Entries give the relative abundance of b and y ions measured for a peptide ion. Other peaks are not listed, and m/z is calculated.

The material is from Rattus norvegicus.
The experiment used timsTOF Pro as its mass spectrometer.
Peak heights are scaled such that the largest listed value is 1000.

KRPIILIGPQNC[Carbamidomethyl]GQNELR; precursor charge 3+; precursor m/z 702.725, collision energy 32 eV
446.311 1000 [b8(2+)]; 494.837 791 [b9(2+)]; 495.725 524 [y8(2+)]; 531.289 637 [y4]; 558.866 597 [b10(2+)]
608.280 589 [y10(2+)]; 608.424 879 [b5]; 615.888 992 [b11(2+)]; 636.791 548 [y11(2+)]; 659.347 774 [y5]
695.903 306 [b12(2+)]; 716.369 266 [y6]; 721.508 726 [b6]; 788.443 613 [b14(2+)]; 834.592 541 [b7]
876.399 686 [y7]; 891.614 395 [b8]; 911.486 419 [y16(2+)]; 966.528 290 [b17(2+)]; 990.442 347 [y8]
1215.553 177 [y10]; 1272.575 153 [y11]

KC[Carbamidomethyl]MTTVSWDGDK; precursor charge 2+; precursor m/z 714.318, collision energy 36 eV
289.133 793 [b2]; 319.161 818 [y3]; 434.188 537 [y4]; 521.221 595 [b4]; 622.269 504 [b5]
707.299 1000 [y6]; 721.337 397 [b6]; 806.368 380 [y7]; 907.416 438 [y8]; 1008.463 182 [y9]
1139.504 289 [y10]; 1281.524 479 [b11]; 1299.534 463 [y11]

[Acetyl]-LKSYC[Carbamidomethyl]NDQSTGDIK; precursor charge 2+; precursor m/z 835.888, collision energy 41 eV
260.197 428 [y2]; 284.197 789 [b2]; 371.229 469 [b3]; 375.224 175 [y3]; 432.245 541 [y4]
533.293 1000 [y5]; 534.292 603 [b4]; 620.325 624 [y6]; 694.323 263 [b5]; 748.384 325 [y7]
808.366 134 [b6]; 863.411 258 [y8]; 923.393 469 [b7]; 977.453 309 [y9]; 1051.451 62 [b8]
1137.484 495 [y10]; 1138.483 974 [b9]; 1239.531 144 [b10]; 1300.547 763 [y11]; 1387.579 680 [y12]
1524.663 201 [b13]

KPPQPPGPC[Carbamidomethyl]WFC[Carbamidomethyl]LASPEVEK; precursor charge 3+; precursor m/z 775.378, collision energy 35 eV
344.679 529 [y6(2+)]; 451.266 373 [b4]; 480.242 503 [b9(2+)]; 504.266 359 [y4]; 548.319 346 [b5]
573.282 667 [b10(2+)]; 590.289 608 [y10(2+)]; 601.319 412 [y5]; 646.816 359 [b11(2+)]; 688.351 405 [y6]
702.393 320 [b7]; 726.831 444 [b12(2+)]; 759.388 412 [y7]; 783.373 477 [b13(2+)]; 818.892 444 [b14(2+)]
872.472 248 [y8]; 937.434 392 [y16(2+)]; 959.477 1000 [b9]; 1032.503 320 [y9]; 1089.511 399 [b19(2+)]
1145.556 144 [b10]; 1179.571 294 [y10]; 1292.625 274 [b11]

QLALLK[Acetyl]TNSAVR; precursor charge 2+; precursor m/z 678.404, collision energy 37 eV
274.187 183 [y2]; 313.187 127 [b3]; 345.224 343 [y3]; 426.271 224 [b4]; 432.257 209 [y4]
539.355 381 [b5]; 546.299 243 [y5]; 647.347 1000 [y6]; 709.461 160 [b6]; 817.453 478 [y7]
930.537 280 [y8]; 1043.621 160 [y9]; 1114.658 321 [y10]; 1227.742 220 [y11]

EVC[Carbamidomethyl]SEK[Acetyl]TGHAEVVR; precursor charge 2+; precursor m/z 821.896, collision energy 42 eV
274.187 827 [y2]; 373.256 236 [y3]; 389.149 527 [b3]; 476.181 764 [b4]; 502.298 866 [y4]
573.336 630 [y5]; 605.224 638 [b5]; 710.394 890 [y6]; 767.416 1000 [y7]; 775.329 386 [b6]
868.464 299 [y8]; 876.377 370 [b7]; 1038.569 173 [y9]; 1070.457 331 [b9]; 1141.494 157 [b10]
1167.612 433 [y10]; 1254.644 79 [y11]; 1270.537 79 [b11]; 1414.674 402 [y12]